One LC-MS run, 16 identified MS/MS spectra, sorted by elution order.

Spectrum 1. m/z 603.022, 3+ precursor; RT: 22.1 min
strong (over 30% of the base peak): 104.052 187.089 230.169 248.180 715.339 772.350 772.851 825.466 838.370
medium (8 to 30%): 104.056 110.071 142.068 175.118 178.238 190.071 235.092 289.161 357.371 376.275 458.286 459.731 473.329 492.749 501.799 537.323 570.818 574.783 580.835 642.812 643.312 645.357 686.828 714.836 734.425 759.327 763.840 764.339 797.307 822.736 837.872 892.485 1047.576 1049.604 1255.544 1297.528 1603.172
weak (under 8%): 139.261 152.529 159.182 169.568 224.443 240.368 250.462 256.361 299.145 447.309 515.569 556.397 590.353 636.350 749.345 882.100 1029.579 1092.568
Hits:
- [TMT6plex]-K[TMT6plex]QAESASEAAK[TMT6plex], probability 90%
Protein: B-cell receptor-associated protein (BCAP31, A0ABI7VTQ7)
Residues: 255-265
Assignments: 376.275 (y1), 447.309 (y2), 734.425 (y5), 892.485 (y7), 1092.568 (y9), 458.286 (b4++), 501.799 (b5++), 537.323 (b6++), 580.835 (b7++), 645.357 (b8++), 636.350 (b8-H2O++), 230.169 (whole tag)

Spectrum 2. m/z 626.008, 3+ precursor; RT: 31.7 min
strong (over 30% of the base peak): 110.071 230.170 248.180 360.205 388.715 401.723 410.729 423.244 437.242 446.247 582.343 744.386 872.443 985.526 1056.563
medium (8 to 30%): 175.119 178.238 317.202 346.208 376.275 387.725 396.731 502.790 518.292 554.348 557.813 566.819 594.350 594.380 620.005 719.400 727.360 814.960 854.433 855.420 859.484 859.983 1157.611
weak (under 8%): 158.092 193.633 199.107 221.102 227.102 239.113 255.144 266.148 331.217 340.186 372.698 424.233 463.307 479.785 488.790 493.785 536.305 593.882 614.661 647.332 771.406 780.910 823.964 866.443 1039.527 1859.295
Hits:
- [TMT6plex]-SPPAHTAIQPELTER, probability 99%
Protein: A-kinase anchor protein 2 C-terminal domain-containing protein (PALM2AKAP2, A0ABI7WIE6)
Residues: 554-568
Assignments: 175.119 (y1), 518.292 (y4), 647.332 (y5), 744.386 (y6), 372.698 (y6++), 872.443 (y7), 985.526 (y8), 1056.563 (y9), 1157.611 (y10), 317.202 (b1), 582.343 (b4), 719.400 (b5), 360.205 (b5++), 410.729 (b6++), 446.247 (b7++), 502.790 (b8++), 566.819 (b9++), 158.092 (y1-NH3), 727.360 (y6-NH3), 854.433 (y7-H2O), 855.420 (y7-NH3), 1039.527 (y9-NH3), 771.406 (y14-H2O++), 401.723 (b6-H2O++), 437.242 (b7-H2O++), 493.785 (b8-H2O++), 557.813 (b9-H2O++), 554.348 (a4), 620.005 (p-H2O+++), 199.107 (internal PE-CO), 221.102 (internal HT-H2O), 227.102 (internal PE), 239.113 (internal HT), 266.148 (internal PPA), 340.186 (internal PEL), 110.071 (imm. H), 230.170 (whole tag)

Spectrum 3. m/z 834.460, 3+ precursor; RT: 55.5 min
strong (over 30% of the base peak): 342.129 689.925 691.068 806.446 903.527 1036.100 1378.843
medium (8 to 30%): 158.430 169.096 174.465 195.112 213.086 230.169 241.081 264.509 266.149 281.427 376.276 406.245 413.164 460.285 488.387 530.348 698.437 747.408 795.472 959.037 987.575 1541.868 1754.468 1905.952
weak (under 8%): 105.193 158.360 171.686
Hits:
- [Acetyl]-SETAPPAPAASTPPEK[TMT6plex]PAPGK[TMT6plex], probability 90%
Protein: H15 domain-containing protein (H1-1, A0ABI7YCY0)
Residues: 2-22
Assignments: 376.276 (y1), 530.348 (y3), 698.437 (y5), 1378.843 (y9), 689.925 (y9++), 903.527 (y14++), 987.575 (y16++), 1036.100 (y17++), 241.081 (b2-H2O), 342.129 (b3-H2O), 413.164 (b4-H2O), 169.096 (internal AP), 195.112 (internal PP), 266.149 (internal APP), 230.169 (whole tag)

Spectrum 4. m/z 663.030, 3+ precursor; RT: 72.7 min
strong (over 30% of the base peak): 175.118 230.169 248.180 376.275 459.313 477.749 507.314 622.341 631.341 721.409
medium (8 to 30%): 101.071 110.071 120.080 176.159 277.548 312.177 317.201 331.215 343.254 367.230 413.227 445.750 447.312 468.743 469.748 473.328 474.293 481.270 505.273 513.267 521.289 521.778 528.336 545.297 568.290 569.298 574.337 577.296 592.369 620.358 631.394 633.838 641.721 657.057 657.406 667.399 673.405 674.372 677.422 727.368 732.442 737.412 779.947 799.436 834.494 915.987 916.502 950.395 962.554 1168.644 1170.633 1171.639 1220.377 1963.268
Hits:
- [TMT6plex]-IM[Oxidation]PHTEAQIVDMK[TMT6plex], probability 95%
Protein: Medium-chain acyl-CoA ligase ACSF2, mitochondrial (ACSF2, A0ABI8ADC0)
Residues: 408-420
Assignments: 376.275 (y1), 507.314 (y2), 622.341 (y3), 721.409 (y4), 834.494 (y5), 962.554 (y6), 343.254 (b1), 413.227 (b5++), 477.749 (b6++), 513.267 (b7++), 577.296 (b8++), 633.838 (b9++), 468.743 (b6-H2O++), 568.290 (b8-H2O++), 674.372 (b10-H2O++), 101.071 (imm. Q), 110.071 (imm. H), 230.169 (whole tag)

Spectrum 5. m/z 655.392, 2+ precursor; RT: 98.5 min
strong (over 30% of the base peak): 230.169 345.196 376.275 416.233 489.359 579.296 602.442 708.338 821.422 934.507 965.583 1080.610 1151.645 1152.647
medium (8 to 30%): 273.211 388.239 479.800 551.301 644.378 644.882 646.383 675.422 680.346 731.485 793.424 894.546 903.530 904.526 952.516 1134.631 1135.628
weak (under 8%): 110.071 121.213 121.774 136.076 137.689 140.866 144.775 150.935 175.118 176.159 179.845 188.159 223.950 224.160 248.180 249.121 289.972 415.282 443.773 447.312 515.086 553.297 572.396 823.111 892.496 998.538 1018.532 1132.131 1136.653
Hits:
- [TMT6plex]-DAYELLK[TMT6plex], probability 99%
Protein: Podocalyxin (PODXL, A0ABI7WQR9)
Residues: 443-449
Assignments: 376.275 (y1), 489.359 (y2), 602.442 (y3), 731.485 (y4), 894.546 (y5), 965.583 (y6), 345.196 (b1), 416.233 (b2), 579.296 (b3), 708.338 (b4), 821.422 (b5), 934.507 (b6), 388.239 (a2), 551.301 (a3), 680.346 (a4), 793.424 (a5), 646.383 (p-H2O++), 136.076 (imm. Y), 230.169 (whole tag)

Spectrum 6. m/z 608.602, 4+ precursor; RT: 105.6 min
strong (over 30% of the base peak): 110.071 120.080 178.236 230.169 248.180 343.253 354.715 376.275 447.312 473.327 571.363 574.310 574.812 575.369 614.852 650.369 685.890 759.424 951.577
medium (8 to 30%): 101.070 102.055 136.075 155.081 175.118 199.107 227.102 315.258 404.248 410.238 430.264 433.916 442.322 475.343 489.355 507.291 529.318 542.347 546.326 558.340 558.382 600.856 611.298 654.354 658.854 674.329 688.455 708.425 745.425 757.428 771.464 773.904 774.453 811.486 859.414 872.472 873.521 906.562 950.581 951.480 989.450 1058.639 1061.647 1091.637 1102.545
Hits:
- [TMT6plex]-LIDHVVQGHAAFPELQAK[TMT6plex], probability 99%
Protein: FGGY carbohydrate kinase domain containing (FGGY, A0ABI7ZLU9)
Residues: 337-354
Assignments: 376.275 (y1), 447.312 (y2), 575.369 (y3), 688.455 (y4), 343.253 (b1), 571.363 (b3), 708.425 (b4), 354.715 (b4++), 404.248 (b5++), 906.562 (b6), 1091.637 (b8), 546.326 (b8++), 614.852 (b9++), 410.238 (b9+++), 650.369 (b10++), 433.916 (b10+++), 685.890 (b11++), 759.424 (b12++), 872.472 (b14++), 558.340 (y3-NH3), 315.258 (a1), 199.107 (internal PE-CO), 227.102 (internal PE), 101.070 (imm. Q), 102.055 (imm. E), 110.071 (imm. H), 120.080 (imm. F), 230.169 (whole tag)

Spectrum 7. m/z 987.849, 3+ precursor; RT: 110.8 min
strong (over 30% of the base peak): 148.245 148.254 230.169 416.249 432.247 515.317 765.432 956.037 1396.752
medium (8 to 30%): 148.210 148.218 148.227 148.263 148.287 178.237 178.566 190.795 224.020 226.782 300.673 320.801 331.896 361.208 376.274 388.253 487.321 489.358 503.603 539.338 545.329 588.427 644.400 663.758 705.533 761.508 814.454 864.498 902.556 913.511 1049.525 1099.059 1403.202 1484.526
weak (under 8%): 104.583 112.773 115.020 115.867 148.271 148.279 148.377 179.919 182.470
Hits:
- [TMT6plex]-MAIVESDTEEENYK[TMT6plex]VPEYK[TMT6plex], probability 99%
Protein: Vacuolar protein sorting 13 homolog A (VPS13A, A0ABI7YWS2)
Residues: 1841-1859
Assignments: 376.274 (y1), 539.338 (y2), 765.432 (y4), 864.498 (y5), 814.454 (y9++), 361.208 (b1), 432.247 (b2), 545.329 (b3), 644.400 (b4), 1049.525 (b14++), 1099.059 (b15++), 230.169 (whole tag)

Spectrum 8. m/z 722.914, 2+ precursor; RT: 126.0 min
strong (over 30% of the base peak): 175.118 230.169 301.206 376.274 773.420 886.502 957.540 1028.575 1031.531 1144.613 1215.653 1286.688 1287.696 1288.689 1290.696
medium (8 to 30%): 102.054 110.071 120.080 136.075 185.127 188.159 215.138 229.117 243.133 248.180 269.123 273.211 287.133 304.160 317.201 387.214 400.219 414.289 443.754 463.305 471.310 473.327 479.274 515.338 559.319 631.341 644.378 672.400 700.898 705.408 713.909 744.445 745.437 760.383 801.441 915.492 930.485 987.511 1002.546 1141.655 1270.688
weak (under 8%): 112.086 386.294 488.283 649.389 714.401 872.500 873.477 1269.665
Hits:
- [TMT6plex]-ALTEELAALER, probability 99%
Protein: Estradiol 17-beta-dehydrogenase 11 (HSD17B11, A0ABI7YRL8)
Residues: 198-208
Assignments: 175.118 (y1), 304.160 (y2), 488.283 (y4), 559.319 (y5), 672.400 (y6), 801.441 (y7), 930.485 (y8), 1031.531 (y9), 1144.613 (y10), 301.206 (b1), 414.289 (b2), 515.338 (b3), 644.378 (b4), 773.420 (b5), 886.502 (b6), 957.540 (b7), 1028.575 (b8), 1141.655 (b9), 287.133 (y2-NH3), 400.219 (y3-NH3), 273.211 (a1), 386.294 (a2), 713.909 (p-H2O++), 714.401 (p-NH3++), 185.127 (internal LA), 215.138 (internal LT), 243.133 (internal EL), 102.054 (imm. E), 112.086 (imm. R-NH3), 230.169 (whole tag)

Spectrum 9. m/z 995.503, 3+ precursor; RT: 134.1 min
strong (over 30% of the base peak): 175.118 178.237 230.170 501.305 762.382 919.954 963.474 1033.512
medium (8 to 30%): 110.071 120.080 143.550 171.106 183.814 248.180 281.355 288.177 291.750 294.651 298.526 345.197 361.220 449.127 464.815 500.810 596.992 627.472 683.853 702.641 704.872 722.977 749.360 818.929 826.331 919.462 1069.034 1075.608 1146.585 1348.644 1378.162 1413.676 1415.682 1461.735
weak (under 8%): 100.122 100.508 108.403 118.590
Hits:
- [TMT6plex]-DALK[TMT6plex]DEYDDLSDLNAVQMESVR, probability 99%
Protein: Cytochrome b5 heme-binding domain-containing protein (PGRMC2, A0ABI7XCH6)
Residues: 195-216
Assignments: 175.118 (y1), 361.220 (y3), 749.360 (y6), 919.462 (y8), 1033.512 (y9), 1146.585 (y10), 1348.644 (y12), 1461.735 (y13), 345.197 (b1), 501.305 (b5++), 704.872 (b8++), 762.382 (b9++), 818.929 (b10++), 919.954 (b12++), 1069.034 (b15++), 230.170 (whole tag)

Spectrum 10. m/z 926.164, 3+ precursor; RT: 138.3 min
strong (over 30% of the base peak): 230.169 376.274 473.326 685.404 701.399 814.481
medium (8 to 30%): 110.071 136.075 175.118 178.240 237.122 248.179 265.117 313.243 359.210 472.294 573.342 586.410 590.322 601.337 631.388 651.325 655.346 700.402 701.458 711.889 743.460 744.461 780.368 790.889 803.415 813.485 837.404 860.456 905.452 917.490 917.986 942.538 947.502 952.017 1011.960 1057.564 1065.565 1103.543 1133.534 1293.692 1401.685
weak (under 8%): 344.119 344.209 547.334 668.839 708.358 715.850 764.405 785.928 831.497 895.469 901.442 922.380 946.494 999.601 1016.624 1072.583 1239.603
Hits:
- [TMT6plex]-EITQIQDNNDITYADLNLPK[TMT6plex], probability 99%
Protein: Ig-like domain-containing protein (SIRPA, A0ABI8ALJ4)
Residues: 426-445
Assignments: 376.274 (y1), 473.326 (y2), 586.410 (y3), 999.601 (y7), 860.456 (y13++), 359.210 (b1), 472.294 (b2), 573.342 (b3), 701.399 (b4), 814.481 (b5), 942.538 (b6), 1057.564 (b7), 344.119 (internal DNN), 136.075 (imm. Y), 230.169 (whole tag)

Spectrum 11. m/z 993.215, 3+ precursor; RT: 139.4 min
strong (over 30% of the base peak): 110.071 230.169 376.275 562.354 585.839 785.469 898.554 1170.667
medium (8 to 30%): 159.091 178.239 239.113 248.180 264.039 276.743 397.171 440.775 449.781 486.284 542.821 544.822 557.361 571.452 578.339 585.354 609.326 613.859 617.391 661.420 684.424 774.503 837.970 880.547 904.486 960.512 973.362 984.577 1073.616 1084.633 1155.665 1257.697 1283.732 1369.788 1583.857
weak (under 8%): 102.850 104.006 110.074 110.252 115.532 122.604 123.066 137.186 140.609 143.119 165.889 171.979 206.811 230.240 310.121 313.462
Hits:
- [TMT6plex]-AGQVVTIWAAGAGATHSPPSDLVWK[TMT6plex], probability 99%
Protein: Lamin A/C (LMNA, A0ABI7X951)
Residues: 491-515
Assignments: 376.275 (y1), 562.354 (y2), 661.420 (y3), 774.503 (y4), 1073.616 (y7), 1170.667 (y8), 585.839 (y8++), 1257.697 (y9), 486.284 (b3), 585.354 (b4), 684.424 (b5), 785.469 (b6), 898.554 (b7), 1084.633 (b8), 1155.665 (b9), 1283.732 (b11), 1583.857 (b15), 904.486 (b17++), 880.547 (b7-H2O), 557.361 (a4), 239.113 (internal TH), 397.171 (internal PPSD), 609.326 (internal PPSDLV), 110.071 (imm. H), 159.091 (imm. W), 230.169 (whole tag)

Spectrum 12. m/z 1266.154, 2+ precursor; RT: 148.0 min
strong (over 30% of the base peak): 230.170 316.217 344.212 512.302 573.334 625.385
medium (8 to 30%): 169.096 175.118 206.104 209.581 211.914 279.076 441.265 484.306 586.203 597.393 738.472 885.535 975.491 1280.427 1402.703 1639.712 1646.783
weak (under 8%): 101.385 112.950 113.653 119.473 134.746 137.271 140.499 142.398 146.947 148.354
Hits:
- [TMT6plex]-NPAIIFEDANLEEC[Carbamidomethyl]IPTTVR, probability 99%
Protein: Aldehyde dehydrogenase domain-containing protein (ALDH8A1, A0ABI7X8L8)
Residues: 289-308
Assignments: 175.118 (y1), 573.334 (y5), 975.491 (y8), 1402.703 (y12), 344.212 (b1), 441.265 (b2), 512.302 (b3), 625.385 (b4), 738.472 (b5), 885.535 (b6), 316.217 (a1), 484.306 (a3), 597.393 (a4), 169.096 (internal PA), 230.170 (whole tag)

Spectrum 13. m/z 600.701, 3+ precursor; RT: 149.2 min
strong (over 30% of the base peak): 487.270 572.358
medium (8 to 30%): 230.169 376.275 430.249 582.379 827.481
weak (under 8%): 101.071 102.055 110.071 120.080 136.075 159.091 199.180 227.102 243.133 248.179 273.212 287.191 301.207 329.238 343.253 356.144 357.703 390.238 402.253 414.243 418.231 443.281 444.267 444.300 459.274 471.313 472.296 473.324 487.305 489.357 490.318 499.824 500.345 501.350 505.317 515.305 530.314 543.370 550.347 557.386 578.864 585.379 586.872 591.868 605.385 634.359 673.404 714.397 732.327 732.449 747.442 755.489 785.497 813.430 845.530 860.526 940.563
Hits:
- [TMT6plex]-DQQILLLLEEK[TMT6plex], probability 90%
Protein: A-kinase anchoring protein 13 (AKAP13, A0ABI7ZL75)
Residues: 2355-2365
Assignments: 376.275 (y1), 505.317 (y2), 634.359 (y3), 747.442 (y4), 860.526 (y5), 487.305 (y6++), 443.281 (y9+++), 714.397 (b4), 827.481 (b5), 940.563 (b6), 101.071 (imm. Q), 102.055 (imm. E), 230.169 (whole tag)

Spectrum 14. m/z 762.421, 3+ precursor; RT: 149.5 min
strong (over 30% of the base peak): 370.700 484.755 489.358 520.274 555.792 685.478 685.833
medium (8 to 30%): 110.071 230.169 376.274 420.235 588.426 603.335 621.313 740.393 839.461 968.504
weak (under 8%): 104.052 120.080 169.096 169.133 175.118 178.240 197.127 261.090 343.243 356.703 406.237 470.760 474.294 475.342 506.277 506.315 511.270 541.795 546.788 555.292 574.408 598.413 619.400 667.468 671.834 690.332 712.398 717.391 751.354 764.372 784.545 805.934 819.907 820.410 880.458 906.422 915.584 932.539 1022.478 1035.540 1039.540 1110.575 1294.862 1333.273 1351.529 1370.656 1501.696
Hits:
- [TMT6plex]-IMEHVEAAMEMVPVLK[TMT6plex], probability 99%
Protein: Dimethylglycine dehydrogenase (DMGDH, A0ABI7YBQ1)
Residues: 343-358
Assignments: 376.274 (y1), 489.358 (y2), 588.426 (y3), 685.478 (y4), 343.243 (y4++), 784.545 (y5), 915.584 (y6), 474.294 (b2), 603.335 (b3), 740.393 (b4), 370.700 (b4++), 839.461 (b5), 420.235 (b5++), 968.504 (b6), 484.755 (b6++), 1039.540 (b7), 520.274 (b7++), 1110.575 (b8), 555.792 (b8++), 621.313 (b9++), 1370.656 (b10), 685.833 (b10++), 1501.696 (b11), 751.354 (b11++), 667.468 (y4-H2O), 511.270 (b7-H2O++), 546.788 (b8-H2O++), 712.398 (a4), 169.133 (internal VP-CO), 197.127 (internal VP), 261.090 (internal ME), 104.052 (imm. M), 110.071 (imm. H), 230.169 (whole tag)

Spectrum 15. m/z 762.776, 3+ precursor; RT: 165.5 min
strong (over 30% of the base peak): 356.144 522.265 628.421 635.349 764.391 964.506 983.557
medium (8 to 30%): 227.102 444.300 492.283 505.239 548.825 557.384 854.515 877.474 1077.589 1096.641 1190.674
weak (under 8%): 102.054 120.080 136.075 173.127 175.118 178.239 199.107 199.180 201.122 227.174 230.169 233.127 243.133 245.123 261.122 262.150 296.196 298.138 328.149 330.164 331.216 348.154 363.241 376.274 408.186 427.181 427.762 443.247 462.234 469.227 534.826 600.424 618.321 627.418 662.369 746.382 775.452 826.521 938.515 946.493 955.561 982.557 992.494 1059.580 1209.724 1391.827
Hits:
- [TMT6plex]-TLLAPEEILLSIEIPYSR, probability 99%
Protein: Xanthine dehydrogenase/oxidase (XDH, Q9MYW6)
Residues: 394-411
Assignments: 175.118 (y1), 262.150 (y2), 522.265 (y4), 635.349 (y5), 764.391 (y6), 877.474 (y7), 964.506 (y8), 1077.589 (y9), 1190.674 (y10), 331.216 (b1), 444.300 (b2), 557.384 (b3), 628.421 (b4), 854.515 (b6), 983.557 (b7), 1096.641 (b8), 1209.724 (b9), 245.123 (y2-NH3), 408.186 (y3-NH3), 505.239 (y4-NH3), 618.321 (y5-NH3), 746.382 (y6-H2O), 946.493 (y8-H2O), 1059.580 (y9-H2O), 1391.827 (b11-H2O), 600.424 (a4), 826.521 (a6), 955.561 (a7), 173.127 (internal LS-CO), 199.107 (internal PE-CO), 199.180 (internal LL-CO), 201.122 (internal LS), 227.102 (internal PE), 227.174 (internal LL), 233.127 (internal PY-CO), 243.133 (internal EI), 261.122 (internal PY), 298.138 (internal APE), 330.164 (internal SIE), 348.154 (internal PYS), 356.144 (internal PEE), 427.181 (internal APEE), 443.247 (internal LSIE), 469.227 (internal PEEI), 102.054 (imm. E), 136.075 (imm. Y), 230.169 (whole tag)

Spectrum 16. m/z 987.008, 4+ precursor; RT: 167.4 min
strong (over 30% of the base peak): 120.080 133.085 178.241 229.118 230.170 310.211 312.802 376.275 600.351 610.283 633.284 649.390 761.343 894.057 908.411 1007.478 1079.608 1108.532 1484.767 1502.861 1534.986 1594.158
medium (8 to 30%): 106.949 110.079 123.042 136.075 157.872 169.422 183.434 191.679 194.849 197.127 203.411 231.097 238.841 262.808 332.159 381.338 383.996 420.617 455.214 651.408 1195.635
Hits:
- [TMT6plex]-QC[Carbamidomethyl]DQFVTEYEPVLIEVLVEVMDPSFVC[Carbamidomethyl]LK[TMT6plex], probability 90%
Protein: Prosaposin (PSAP, A0ABI7YHN0)
Residues: 497-525
Assignments: 376.275 (y1), 649.390 (y3), 1079.608 (y7), 633.284 (b3), 761.343 (b4), 908.411 (b5), 1007.478 (b6), 1108.532 (b7), 197.127 (internal PV), 229.118 (internal EV), 231.097 (internal TE), 310.211 (internal PVL), 332.159 (internal PSF), 651.408 (internal PVLIEV), 120.080 (imm. F), 136.075 (imm. Y), 230.170 (whole tag)

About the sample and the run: Derived from Felis catus. The sample: material: kidney cortex. The proteins had been digested by trypsin. Analysis was carried out on Orbitrap Fusion Lumos.